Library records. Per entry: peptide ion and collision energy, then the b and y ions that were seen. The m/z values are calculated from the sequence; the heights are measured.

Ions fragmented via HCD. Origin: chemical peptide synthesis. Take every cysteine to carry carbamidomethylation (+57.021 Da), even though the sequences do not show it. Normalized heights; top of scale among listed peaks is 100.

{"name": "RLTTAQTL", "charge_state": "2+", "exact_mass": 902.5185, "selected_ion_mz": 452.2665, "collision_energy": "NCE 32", "ms2": [[132.102, 37, "y1"], [233.150, 44, "y2"], [270.192, 3, "b2"], [272.166, 2, "b5++"], [336.195, 2, "b6++"], [371.240, 6, "b3"], [386.719, 3, "b7++"], [472.288, 36, "b4"], [543.325, 95, "b5"], [671.383, 100, "b6"], [772.431, 18, "b7"]]}

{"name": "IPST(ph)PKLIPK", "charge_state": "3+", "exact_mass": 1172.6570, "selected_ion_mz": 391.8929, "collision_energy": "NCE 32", "ms2": [[147.113, 35, "y1"], [211.144, 8, "b2"], [244.166, 100, "y2"], [348.244, 18, "y6++"], [352.673, 3, "b6++"], [357.250, 7, "y3"], [470.334, 5, "y4"], [530.794, 10, "y9++"], [598.429, 3, "y5"], [695.481, 13, "y6"], [704.338, 11, "b6"], [817.422, 14, "b7"]]}

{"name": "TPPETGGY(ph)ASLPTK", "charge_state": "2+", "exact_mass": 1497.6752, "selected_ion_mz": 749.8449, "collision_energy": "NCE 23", "ms2": [[147.113, 2, "y1"], [199.108, 37, "b2"], [296.160, 3, "b3"], [345.213, 33, "y3"], [425.203, 11, "b4"], [458.297, 2, "y4"], [526.251, 9, "b5"], [545.329, 2, "y5"], [583.272, 3, "b6"], [616.366, 2, "y6"], [650.795, 98, "y12++"], [699.321, 100, "y13++"], [859.396, 2, "y7"], [916.418, 5, "y8"], [973.439, 19, "y9"], [1041.392, 1, "b10"], [1074.487, 18, "y10"], [1154.477, 12, "b11"], [1203.529, 4, "y11"], [1300.582, 66, "y12"]]}

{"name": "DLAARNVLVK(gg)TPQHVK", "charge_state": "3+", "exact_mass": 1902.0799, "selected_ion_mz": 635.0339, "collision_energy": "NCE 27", "ms2": [[147.113, 20, "y1"], [229.118, 24, "b2"], [246.181, 8, "y2"], [304.679, 8, "y5++"], [355.203, 11, "y6++"], [370.706, 18, "b7++"], [383.240, 9, "y3"], [427.248, 11, "b8++"], [476.272, 29, "y7++"], [476.782, 12, "b9++"], [511.299, 5, "y4"], [525.806, 24, "y8++"], [527.294, 9, "b5"], [582.348, 12, "y9++"], [597.851, 13, "b10++"], [608.352, 93, "y5"], [641.337, 19, "b6"], [648.375, 12, "b11++"], [709.399, 65, "y6"], [740.405, 60, "b7"], [802.473, 26, "y13++"], [829.460, 25, "b14++"], [837.992, 78, "y14++"], [853.489, 73, "b8"], [878.995, 18, "b15++"], [951.537, 58, "y7"], [952.557, 100, "b9"], [1050.605, 27, "y8"]]}

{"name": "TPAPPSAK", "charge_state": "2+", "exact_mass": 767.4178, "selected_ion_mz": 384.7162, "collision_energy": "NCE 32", "ms2": [[147.113, 5, "y1"], [199.108, 16, "b2"], [218.150, 3, "y2"], [250.147, 21, "y5++"], [270.145, 4, "b3"], [305.182, 4, "y3"], [334.192, 22, "y7++"], [402.235, 23, "y4"], [499.287, 100, "y5"], [570.325, 31, "y6"], [667.377, 6, "y7"]]}

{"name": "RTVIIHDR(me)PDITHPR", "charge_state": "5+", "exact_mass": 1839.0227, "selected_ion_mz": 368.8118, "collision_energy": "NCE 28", "ms2": [[136.589, 10, "y2++"], [175.119, 32, "y1"], [205.119, 3, "y3++"], [255.643, 2, "y4++"], [258.156, 18, "b2"], [272.172, 67, "y2"], [357.224, 78, "b3"], [374.200, 2, "y9+++"], [406.563, 28, "b10+++"], [409.231, 13, "y3"], [418.225, 5, "y7++"], [419.886, 100, "y10+++"], [457.581, 5, "y11+++"], [470.309, 58, "b4"], [503.283, 16, "y8++"], [510.278, 15, "y4"], [560.797, 41, "y9++"], [583.393, 9, "b5"], [609.341, 29, "b10++"], [623.362, 15, "y5"], [629.326, 34, "y10++"], [665.883, 6, "b11++"], [685.868, 2, "y11++"], [835.442, 9, "y7"]]}

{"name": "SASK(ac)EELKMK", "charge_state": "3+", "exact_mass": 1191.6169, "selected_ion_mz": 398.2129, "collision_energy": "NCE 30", "ms2": [[147.113, 50, "y1"], [159.076, 62, "b2"], [246.108, 2, "b3"], [260.170, 8, "y4++"], [278.153, 45, "y2"], [389.212, 6, "y6++"], [406.248, 30, "y3"], [474.265, 52, "y7++"], [517.781, 98, "y8++"], [519.332, 25, "y4"], [553.300, 21, "y9++"], [648.375, 36, "y5"], [777.417, 100, "y6"], [947.523, 9, "y7"], [1034.555, 3, "y8"]]}

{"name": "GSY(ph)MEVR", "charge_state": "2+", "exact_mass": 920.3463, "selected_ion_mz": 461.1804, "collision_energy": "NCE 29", "ms2": [[145.061, 19, "b2"], [175.119, 38, "y1"], [274.187, 54, "y2"], [388.090, 20, "b3"], [403.230, 46, "y3"], [432.670, 55, "y6++"], [519.131, 4, "b4"], [534.270, 100, "y4"], [648.174, 1, "b5"], [777.300, 99, "y5"], [864.332, 1, "y6"]]}